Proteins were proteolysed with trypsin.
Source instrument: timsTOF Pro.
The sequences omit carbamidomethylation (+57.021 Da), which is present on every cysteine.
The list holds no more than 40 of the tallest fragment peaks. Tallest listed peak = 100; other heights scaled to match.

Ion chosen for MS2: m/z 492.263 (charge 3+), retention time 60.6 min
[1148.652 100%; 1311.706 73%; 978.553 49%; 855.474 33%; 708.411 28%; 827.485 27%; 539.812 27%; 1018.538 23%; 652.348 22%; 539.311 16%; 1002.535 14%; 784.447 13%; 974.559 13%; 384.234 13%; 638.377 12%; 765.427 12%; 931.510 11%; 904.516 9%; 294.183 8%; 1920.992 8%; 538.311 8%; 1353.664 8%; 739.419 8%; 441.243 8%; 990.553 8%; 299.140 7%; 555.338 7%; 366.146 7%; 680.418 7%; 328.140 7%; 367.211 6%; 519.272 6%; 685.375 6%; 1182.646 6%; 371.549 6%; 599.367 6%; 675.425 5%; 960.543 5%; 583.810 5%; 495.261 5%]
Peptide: YYAVGRIPGGFFK
Probability correct: 99%
Modified residues: none | Theoretical neutral mass: 1473.7769 Da | Cleavages seen: 8 of 12 | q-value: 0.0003 | Precursor neutral mass: 1473.767 Da | Residues whose order the peaks leave open: G5-R6, P8-G10, F12-K13
Fragment ions: 294.18 -> y(2), 441.24 -> y(3), 652.35 -> y(6), 765.43 -> y(7), 978.55 -> y(9), 539.31 -> y(10)++, 1148.65 -> y(11), 1311.71 -> y(12), 904.52 -> y(8)-NH3, 299.14 -> a(2), 384.23 -> int AVGR